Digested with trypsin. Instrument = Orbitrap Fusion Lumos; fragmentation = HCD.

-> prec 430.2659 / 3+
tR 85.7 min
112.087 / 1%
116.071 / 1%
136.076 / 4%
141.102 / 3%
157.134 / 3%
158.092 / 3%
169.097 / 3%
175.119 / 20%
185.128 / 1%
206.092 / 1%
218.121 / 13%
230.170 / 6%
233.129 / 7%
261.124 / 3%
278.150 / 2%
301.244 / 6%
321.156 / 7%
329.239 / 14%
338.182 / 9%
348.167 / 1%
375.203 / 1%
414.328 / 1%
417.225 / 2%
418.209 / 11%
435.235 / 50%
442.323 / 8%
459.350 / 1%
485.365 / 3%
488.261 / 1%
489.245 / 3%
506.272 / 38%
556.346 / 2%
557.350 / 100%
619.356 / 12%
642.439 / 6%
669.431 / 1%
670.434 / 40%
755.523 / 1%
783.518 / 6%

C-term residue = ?
Arginine [R].

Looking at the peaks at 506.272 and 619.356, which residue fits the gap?
gap=113.084; residue=leucine or isoleucine (L/I); residue mass=113.084

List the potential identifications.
{"[+229.1629]-VIDLLAPYR": "near certain, 99%"}

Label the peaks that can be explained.
175.119 (y1 +R); 338.182 (y2 +Y); 435.235 (y3 +P); 218.121 (y3++); 506.272 (y4 +A); 619.356 (y5 +L); 329.239 (b1 +[+229.1629]-V); 442.323 (b2 +I); 557.350 (b3 +D); 670.434 (b4 +L); 783.518 (b5 +L); 158.092 (y1-NH3); 321.156 (y2-NH3); 417.225 (y3-H2O); 418.209 (y3-NH3); 488.261 (y4-H2O); 489.245 (y4-NH3); 301.244 (a1); 414.328 (a2); 642.439 (a4); 755.523 (a5); 141.102 (int. AP-CO); 157.134 (int. LA-CO); 169.097 (int. AP); 185.128 (int. LA); 233.129 (int. PY-CO); 261.124 (int. PY); 112.087 (Imm-R-NH3); 136.076 (Imm-Y); 230.170 (whole tag)

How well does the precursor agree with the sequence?
We calculate m/z 430.2657, so the error is +0.4 ppm.